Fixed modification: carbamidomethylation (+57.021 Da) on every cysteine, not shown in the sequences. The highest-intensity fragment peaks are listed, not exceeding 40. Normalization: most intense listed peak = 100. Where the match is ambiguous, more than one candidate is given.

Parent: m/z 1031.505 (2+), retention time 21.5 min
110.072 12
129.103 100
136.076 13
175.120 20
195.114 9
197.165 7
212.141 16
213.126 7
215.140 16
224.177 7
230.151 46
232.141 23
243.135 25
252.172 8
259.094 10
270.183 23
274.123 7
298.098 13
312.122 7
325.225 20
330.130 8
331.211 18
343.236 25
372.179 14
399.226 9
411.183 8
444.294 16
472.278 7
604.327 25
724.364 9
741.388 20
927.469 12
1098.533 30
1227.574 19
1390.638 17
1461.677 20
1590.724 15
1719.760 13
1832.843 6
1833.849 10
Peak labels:
175.120  y1 +R
232.141  y2 +G
331.211  y3 +V
444.294  y4 +I
604.327  y5 +C
741.388  y6 +H
927.469  y7 +W
1098.533  y9 +GN
1227.574  y10 +E
1390.638  y11 +Y
1461.677  y12 +A
1590.724  y13 +E
1719.760  y14 +E
1832.843  y15 +L
230.151  b2 +TK
343.236  b3 +L
472.278  b4 +E
724.364  y6-NH3
212.141  b2-H2O
213.126  b2-NH3
325.225  b3-H2O
215.140  internal LE-CO
243.135  internal LE
259.094  internal EE
270.183  internal IVG
274.123  internal CI
298.098  internal HC
312.122  internal EEA-H2O
330.130  internal EEA
372.179  internal LEE
411.183  internal HCI
110.072  Imm-H
136.076  Imm-Y
1833.849  y15 13C
Likeliest peptide: TKLEEAYEGNWHCIVGR
Estimated probability: 0.99
PTMs: only the fixed ones
Source protein: Dynein light chain (CSKR_114027, A0A8T1MX12)
Measured neutral mass: 2060.995 Da
Residues the ladder does not order: T1-K2, G9-N10

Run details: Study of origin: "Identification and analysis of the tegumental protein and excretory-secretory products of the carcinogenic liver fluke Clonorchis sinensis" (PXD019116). Species listed for the study: Rattus norvegicus and Clonorchis sinensis. Sample details: time: adult stage. Cleavage enzyme: trypsin. Tandem mass spectra were obtained on LTQ Orbitrap Elite.